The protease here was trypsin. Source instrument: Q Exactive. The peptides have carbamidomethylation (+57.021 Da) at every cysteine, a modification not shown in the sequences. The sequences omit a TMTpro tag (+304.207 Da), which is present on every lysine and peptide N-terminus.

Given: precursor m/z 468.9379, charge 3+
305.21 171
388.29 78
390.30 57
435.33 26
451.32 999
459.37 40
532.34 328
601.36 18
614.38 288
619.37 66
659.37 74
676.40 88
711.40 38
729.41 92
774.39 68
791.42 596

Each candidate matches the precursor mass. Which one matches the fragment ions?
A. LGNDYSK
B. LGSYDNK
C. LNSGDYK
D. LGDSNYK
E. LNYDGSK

Answer: C

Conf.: 0.99
Peaks accounted for: y1 (451.32), b5 (791.42), b2 (532.34), y2 (614.38), intact tag (305.21), y3 (729.41), b4 (676.40), b4-NH3 (659.37), b5-NH3 (774.39), b3 (619.37), a1 (390.30), y3-H2O (711.40), b3-H2O (601.36)